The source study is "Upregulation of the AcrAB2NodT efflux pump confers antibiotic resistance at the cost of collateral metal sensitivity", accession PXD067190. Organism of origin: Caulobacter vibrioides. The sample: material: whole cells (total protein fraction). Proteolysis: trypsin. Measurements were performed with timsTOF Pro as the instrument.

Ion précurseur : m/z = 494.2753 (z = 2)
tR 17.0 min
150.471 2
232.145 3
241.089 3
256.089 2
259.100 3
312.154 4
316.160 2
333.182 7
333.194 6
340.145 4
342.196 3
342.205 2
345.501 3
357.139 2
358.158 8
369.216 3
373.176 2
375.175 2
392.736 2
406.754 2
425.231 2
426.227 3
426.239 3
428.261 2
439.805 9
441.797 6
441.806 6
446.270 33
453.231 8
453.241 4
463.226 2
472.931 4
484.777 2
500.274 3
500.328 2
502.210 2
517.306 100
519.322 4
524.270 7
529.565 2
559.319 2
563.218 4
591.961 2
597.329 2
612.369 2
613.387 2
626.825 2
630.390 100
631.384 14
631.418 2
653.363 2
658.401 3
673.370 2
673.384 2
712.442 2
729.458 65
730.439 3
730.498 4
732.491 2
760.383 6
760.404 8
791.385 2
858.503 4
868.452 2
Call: EEVLALTGR 99%
PTMs: none
Theoretical neutral mass: 986.5397 Da
Mass error: -3.7 ppm
Cleavages seen: 6 of 8
Observed mass: 986.536 Da
Marked peaks: y3-NH3 at 316.160; y3 at 333.182; b3-H2O at 340.145; b3 at 358.158; y4-H2O at 428.261; y4 at 446.270; b4-H2O at 453.231; y5 at 517.306; b5-H2O at 524.270; y6 at 630.390; y7 at 729.458; y8 at 858.503